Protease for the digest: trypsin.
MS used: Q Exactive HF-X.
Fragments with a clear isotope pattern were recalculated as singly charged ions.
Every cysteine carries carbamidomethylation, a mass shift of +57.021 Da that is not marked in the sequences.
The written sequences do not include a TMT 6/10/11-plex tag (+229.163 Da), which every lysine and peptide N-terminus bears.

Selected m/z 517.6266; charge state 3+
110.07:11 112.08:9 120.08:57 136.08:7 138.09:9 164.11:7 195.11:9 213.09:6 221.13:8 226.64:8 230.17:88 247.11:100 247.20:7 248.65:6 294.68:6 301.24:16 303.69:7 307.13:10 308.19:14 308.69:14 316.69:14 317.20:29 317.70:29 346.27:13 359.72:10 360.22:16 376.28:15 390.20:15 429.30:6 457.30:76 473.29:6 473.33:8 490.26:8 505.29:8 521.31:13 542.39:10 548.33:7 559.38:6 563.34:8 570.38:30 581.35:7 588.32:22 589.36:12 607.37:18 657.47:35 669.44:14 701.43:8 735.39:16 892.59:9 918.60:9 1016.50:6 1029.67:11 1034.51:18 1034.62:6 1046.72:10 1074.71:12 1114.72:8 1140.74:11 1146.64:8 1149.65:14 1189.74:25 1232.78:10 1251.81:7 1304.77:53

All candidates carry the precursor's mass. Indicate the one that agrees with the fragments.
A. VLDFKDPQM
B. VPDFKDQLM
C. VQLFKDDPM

Answer: C
A count of matched b and y ions gives 0 for A, 0 for B and 6 for C.

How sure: 98%
Fragment ions:
247.11	y2
230.17	intact tag
457.30	b2
120.08	imm(F)
1304.77	b7
570.38	b3
1189.74	b6
588.32	internal KDD
301.24	a1
735.39	internal FKDD
1074.71	b5
1046.72	a5
542.39	a3
429.30	a2